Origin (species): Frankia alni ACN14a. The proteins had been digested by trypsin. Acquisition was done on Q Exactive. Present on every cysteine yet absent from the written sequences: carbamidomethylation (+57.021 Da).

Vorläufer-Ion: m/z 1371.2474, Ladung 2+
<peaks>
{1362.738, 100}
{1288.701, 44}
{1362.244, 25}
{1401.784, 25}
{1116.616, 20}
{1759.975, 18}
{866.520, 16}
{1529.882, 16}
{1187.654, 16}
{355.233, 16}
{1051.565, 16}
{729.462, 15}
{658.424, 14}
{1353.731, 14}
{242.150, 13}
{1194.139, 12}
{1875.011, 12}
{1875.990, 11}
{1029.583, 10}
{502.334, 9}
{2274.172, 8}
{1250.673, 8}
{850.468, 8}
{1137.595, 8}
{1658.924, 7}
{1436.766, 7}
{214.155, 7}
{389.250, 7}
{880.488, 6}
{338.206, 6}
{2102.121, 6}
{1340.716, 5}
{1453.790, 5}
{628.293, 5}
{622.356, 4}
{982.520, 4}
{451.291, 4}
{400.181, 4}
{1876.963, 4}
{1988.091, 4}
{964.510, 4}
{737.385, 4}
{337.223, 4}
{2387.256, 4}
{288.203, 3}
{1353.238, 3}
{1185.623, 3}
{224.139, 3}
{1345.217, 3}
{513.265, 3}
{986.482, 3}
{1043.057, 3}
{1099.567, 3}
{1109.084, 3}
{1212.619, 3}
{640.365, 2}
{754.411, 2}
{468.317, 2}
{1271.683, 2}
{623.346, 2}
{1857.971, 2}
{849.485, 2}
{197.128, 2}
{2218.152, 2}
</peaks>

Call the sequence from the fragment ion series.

The uncharged mass of the precursor at m/z 1371.2474 (2+) is 2740.480 Da.

y series read C-terminus first; origin at water plus a proton (19.018):
y2 288.203: +269.185 = possibly L/I + R
y3 389.250: +101.047 = T
y4 502.334: +113.084 = L/I
y? 658.424: +156.090 = possibly R, or G + V
y? 729.462: +71.038 = A
y? 866.520: +137.058 = H
y? 1029.583: +163.063 = Y
y? 1116.616: +87.033 = S
y? 1187.654: +71.038 = A
y? 1288.701: +101.047 = T
y? 1401.784: +113.083 = L/I
y? 1529.882: +128.098 = K
y? 1658.924: +129.042 = E
y? 1759.975: +101.051 = T
y? 1875.011: +115.036 = D
y? 1988.091: +113.080 = L/I
y? 2102.121: +114.030 = N
y? 2274.172: +172.051 = possibly D + G
y? 2387.256: +113.084 = L/I
Last y -> MH+ (whole peptide): 354.23 = a stretch of undetermined residues

Reading the b ions from the N-terminus, with a proton (1.007) as the start:
b2 242.150: +241.143 = possibly L/I + Q
b3 355.233: +113.083 = L/I
b4 468.317: +113.084 = L/I
b6 640.365: +172.048 = possibly D + G
b7 754.411: +114.046 = N
b9 982.520: +228.109 = possibly D + L/I, or E + V, or M + P
b11 1212.619: +230.099 = possibly E + T, or M + V
b12 1340.716: +128.097 = K
b13 1453.790: +113.074 = L/I

The steps fix <gap 241.143>LL<gap 172.048>NLDTEKLTASYHA<gap 156.090>LT<gap 269.185>, where a mass stands for residues that they leave open. Mass does not tell L from I, so L stands for either.

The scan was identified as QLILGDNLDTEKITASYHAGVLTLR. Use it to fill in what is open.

QL accounts for the 241.143 gap (calc. 241.143).
GD accounts for the 172.048 gap (calc. 172.048).
GV accounts for the 156.090 gap (calc. 156.090).
LR accounts for the 269.185 gap (calc. 269.185).
Calculated mass 2740.476 Da; observed 2740.480 Da.

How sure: high, 99%
Explained peaks:
1362.738	prec-NH3 2+
1288.701	y(12)
1362.244	prec-H2O 2+
1401.784	y(13)
1116.616	y(10)
1759.975	y(16)
866.520	y(8)
1529.882	y(14)
1187.654	y(11)
355.233	b(3)
1051.565	y(19) 2+
729.462	y(7)
658.424	y(6)
242.150	b(2)
1194.139	y(22) 2+
1875.011	y(17)
1029.583	y(9)
502.334	y(4)
2274.172	y(21)
1250.673	y(23) 2+
850.468	b(8)-NH3
1137.595	y(21) 2+
1658.924	y(15)
1436.766	b(13)-NH3
214.155	a(2)
389.250	y(3)
880.488	y(16) 2+
338.206	b(3)-NH3
2102.121	y(19)
1340.716	b(12)
1453.790	b(13)
622.356	b(6)-H2O
982.520	b(9)
451.291	b(4)-NH3
400.181	internal-LGDN
1988.091	y(18)
964.510	b(9)-H2O
737.385	b(7)-NH3
337.223	b(3)-H2O
2387.256	y(22)
288.203	y(2)
1185.623	y(22)-NH3 2+
224.139	b(2)-H2O
1043.057	y(19)-NH3 2+
1109.084	y(20) 2+
1212.619	b(11)
640.365	b(6)
754.411	b(7)
468.317	b(4)
1271.683	y(12)-NH3
623.346	b(6)-NH3
1857.971	b(17)-H2O
849.485	b(8)-H2O